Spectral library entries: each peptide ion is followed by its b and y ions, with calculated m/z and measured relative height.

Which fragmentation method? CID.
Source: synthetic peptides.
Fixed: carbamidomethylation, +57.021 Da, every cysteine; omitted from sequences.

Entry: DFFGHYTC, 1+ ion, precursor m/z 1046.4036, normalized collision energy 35
410.171 / 2 [b3]
443.159 / 12 [y3]
467.193 / 6 [b4]
580.218 / 83 [y4]
604.251 / 397 [b5]
637.240 / 110 [y5]
767.315 / 999 [b6]
784.308 / 170 [y6]
868.362 / 646 [b7]
931.377 / 196 [y7]

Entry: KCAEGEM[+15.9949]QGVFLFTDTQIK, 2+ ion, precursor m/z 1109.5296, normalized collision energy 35
360.170 / 36 [b3]
388.255 / 53 [y3]
489.213 / 856 [b4]
489.303 / 856 [y4]
504.200 / 7 [b9 2+]
546.234 / 82 [b5]
604.330 / 291 [y5]
606.337 / 21 [y10 2+]
627.268 / 36 [b11 2+]
675.277 / 302 [b6]
683.810 / 68 [b12 2+]
698.877 / 11 [y12 2+]
705.378 / 644 [y6]
757.344 / 47 [b13 2+]
772.395 / 55 [y13 2+]
807.868 / 50 [b14 2+]
822.312 / 155 [b7]
852.446 / 999 [y7]
865.382 / 155 [b15 2+]
865.427 / 155 [y15 2+]
915.906 / 134 [b16 2+]
950.371 / 230 [b8]
965.467 / 771 [y17 2+]
965.530 / 771 [y8]
1007.392 / 180 [b9]
1036.477 / 281 [b18 2+]
1045.482 / 668 [y18 2+]
1106.460 / 3 [b10]
1112.599 / 263 [y9]
1211.667 / 202 [y10]
1253.529 / 522 [b11]
1268.688 / 666 [y11]
1366.613 / 635 [b12]
1396.747 / 413 [y12]
1513.681 / 441 [b13]
1543.782 / 366 [y13]
1614.729 / 104 [b14]
1672.825 / 91 [y14]
1729.756 / 859 [b15]
1729.847 / 859 [y15]
1830.804 / 57 [b16]
1858.889 / 56 [y16]
1929.926 / 111 [y17]

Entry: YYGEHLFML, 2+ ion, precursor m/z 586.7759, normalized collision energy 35
263.142 / 152 [y2]
327.134 / 119 [b2]
382.174 / 8 [b6 2+]
384.155 / 16 [b3]
395.202 / 11 [y6 2+]
410.211 / 34 [y3]
505.244 / 19 [y8 2+]
513.198 / 92 [b4]
521.229 / 999 [b8 2+]
523.295 / 38 [y4]
650.257 / 45 [b5]
660.354 / 17 [y5]
763.341 / 97 [b6]
789.396 / 15 [y6]
846.418 / 445 [y7]
910.409 / 406 [b7]
1009.481 / 32 [y8]
1041.450 / 397 [b8]

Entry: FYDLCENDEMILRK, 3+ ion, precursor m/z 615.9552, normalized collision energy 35
265.195 / 1 [y4 2+]
303.214 / 3 [y2]
311.139 / 67 [b2]
330.715 / 2 [y5 2+]
395.236 / 8 [y6 2+]
416.298 / 9 [y3]
426.166 / 67 [b3]
529.382 / 8 [y4]
539.250 / 15 [b4]
574.292 / 24 [y9 2+]
654.308 / 142 [y10 2+]
660.423 / 4 [y5]
699.281 / 10 [b5]
710.850 / 163 [y11 2+]
768.363 / 999 [y12 2+]
789.465 / 14 [y6]
828.323 / 4 [b6]
849.895 / 125 [y13 2+]
850.376 / 125 [b13 2+]
904.492 / 4 [y7]
942.366 / 3 [b7]
1018.535 / 3 [y8]
1057.393 / 6 [b8]
1147.578 / 1 [y9]
1186.436 / 3 [b9]
1317.476 / 1 [b10]
1543.644 / 1 [b12]

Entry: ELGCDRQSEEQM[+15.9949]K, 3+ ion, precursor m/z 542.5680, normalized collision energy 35
243.134 / 38 [b2]
276.128 / 44 [y4 2+]
294.148 / 65 [y2]
300.155 / 25 [b3]
340.650 / 70 [y5 2+]
366.161 / 187 [b6 2+]
384.166 / 198 [y6 2+]
422.207 / 134 [y3]
430.190 / 17 [b7 2+]
448.195 / 108 [y7 2+]
460.186 / 3 [b4]
473.706 / 11 [b8 2+]
526.245 / 203 [y8 2+]
551.249 / 501 [y4]
575.213 / 223 [b5]
583.759 / 939 [y9 2+]
602.749 / 18 [b10 2+]
663.774 / 147 [y10 2+]
666.778 / 12 [b11 2+]
680.292 / 329 [y5]
692.285 / 999 [y11 2+]
731.314 / 319 [b6]
740.296 / 6 [b12 2+]
767.324 / 400 [y6]
895.383 / 41 [y7]
1075.447 / 1 [b9]

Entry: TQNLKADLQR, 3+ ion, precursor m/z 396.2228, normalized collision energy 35
152.092 / 1 [y2 2+]
175.119 / 14 [y1]
208.634 / 8 [y3 2+]
230.114 / 188 [b2]
293.171 / 15 [b5 2+]
301.666 / 25 [y5 2+]
303.178 / 44 [y2]
328.690 / 21 [b6 2+]
344.156 / 16 [b3]
365.714 / 57 [y6 2+]
386.203 / 128 [b7 2+]
416.262 / 65 [y3]
422.256 / 90 [y7 2+]
442.745 / 15 [b8 2+]
457.241 / 24 [b4]
479.277 / 999 [y8 2+]
506.775 / 13 [b9 2+]
531.289 / 46 [y4]
543.307 / 170 [y9 2+]
585.336 / 10 [b5]
602.326 / 58 [y5]
656.373 / 17 [b6]
730.421 / 8 [y6]
771.400 / 5 [b7]

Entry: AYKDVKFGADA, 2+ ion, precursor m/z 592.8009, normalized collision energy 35
205.082 / 35 [y2]
235.108 / 37 [b2]
276.119 / 28 [y3]
289.153 / 7 [b5 2+]
333.140 / 39 [y4]
354.190 / 6 [y7 2+]
363.203 / 42 [b3]
426.734 / 11 [b7 2+]
455.245 / 37 [b8 2+]
475.751 / 999 [y9 2+]
478.230 / 189 [b4]
480.209 / 197 [y5]
490.764 / 81 [b9 2+]
548.277 / 494 [b10 2+]
557.282 / 292 [y10 2+]
577.298 / 270 [b5]
608.304 / 210 [y6]
705.393 / 51 [b6]
707.372 / 268 [y7]
822.399 / 692 [y8]
852.461 / 46 [b7]
909.483 / 21 [b8]
950.494 / 204 [y9]
980.520 / 30 [b9]

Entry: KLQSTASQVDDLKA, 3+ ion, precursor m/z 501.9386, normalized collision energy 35
166.121 / 9 [y3 2+]
218.150 / 65 [y2]
223.634 / 4 [y4 2+]
229.142 / 14 [b4 2+]
242.186 / 38 [b2]
279.666 / 6 [b5 2+]
281.148 / 8 [y5 2+]
315.184 / 17 [b6 2+]
330.682 / 155 [y6 2+]
331.234 / 155 [y3]
358.701 / 38 [b7 2+]
370.245 / 23 [b3]
394.711 / 61 [y7 2+]
422.730 / 131 [b8 2+]
438.227 / 125 [y8 2+]
446.261 / 153 [y4]
457.277 / 647 [b4]
472.264 / 999 [b9 2+]
473.746 / 318 [y9 2+]
524.269 / 18 [y10 2+]
529.777 / 81 [b10 2+]
558.325 / 63 [b5]
561.288 / 358 [y5]
567.786 / 17 [y11 2+]
587.291 / 53 [b11 2+]
629.362 / 112 [b6]
660.356 / 267 [y6]
688.357 / 142 [y13 2+]
707.880 / 513 [b13 2+]
716.394 / 46 [b7]
788.415 / 41 [y7]
844.452 / 60 [b8]
875.447 / 61 [y8]
943.521 / 7 [b9]

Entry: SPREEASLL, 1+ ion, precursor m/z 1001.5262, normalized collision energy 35
341.193 / 64 [b3]
403.255 / 2 [y4]
470.236 / 120 [b4]
599.278 / 538 [b5]
661.340 / 11 [y6]
670.315 / 92 [b6]
757.348 / 159 [b7]
817.441 / 999 [y7]
870.432 / 500 [b8]
914.494 / 104 [y8]